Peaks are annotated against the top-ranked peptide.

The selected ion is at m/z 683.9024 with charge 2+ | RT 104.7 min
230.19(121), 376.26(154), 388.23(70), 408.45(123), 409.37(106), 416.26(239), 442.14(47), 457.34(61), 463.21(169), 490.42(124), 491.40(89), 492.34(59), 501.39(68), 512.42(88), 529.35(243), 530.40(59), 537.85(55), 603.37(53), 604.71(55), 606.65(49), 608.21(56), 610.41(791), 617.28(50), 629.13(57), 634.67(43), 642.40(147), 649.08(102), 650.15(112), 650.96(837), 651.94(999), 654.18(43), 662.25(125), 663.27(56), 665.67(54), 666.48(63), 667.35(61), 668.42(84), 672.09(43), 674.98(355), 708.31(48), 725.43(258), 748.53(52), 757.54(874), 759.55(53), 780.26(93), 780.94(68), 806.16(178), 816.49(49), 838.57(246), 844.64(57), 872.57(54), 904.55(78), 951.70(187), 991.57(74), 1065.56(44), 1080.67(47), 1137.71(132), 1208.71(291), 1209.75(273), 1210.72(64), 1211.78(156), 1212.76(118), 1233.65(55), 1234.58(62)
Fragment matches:
376.26: y1
388.23: a2
416.26: b2
463.21: y2
501.39: a3
529.35: b3
530.40: b3 M+1
610.41: y3
642.40: b4
674.98: parent-H2O++
708.31: y4-NH3
725.43: y4
757.54: b5
838.57: y5
904.55: b6
951.70: y6
991.57: b7
1080.67: y7
What it could be:
* [TMT6plex]-GEIIDFSK[TMT6plex]	almost certain, 99%
PTMs: a TMT 6/10/11-plex tag on the N-terminus and a TMT 6/10/11-plex tag on K8; Elemental formula: C57[13C]8H105N11[15N]2O18; Mass error: -0.5 ppm; Backbone bonds with an ion: 7 of 7; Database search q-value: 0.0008

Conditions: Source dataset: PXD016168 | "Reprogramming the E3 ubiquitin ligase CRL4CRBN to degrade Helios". Sample from Homo sapiens. The proteins underwent trypsin digestion. Instrument and fragmentation method: Orbitrap Fusion Lumos, CID. Low-resolution MS/MS; allow 0.5 m/z on fragment masses.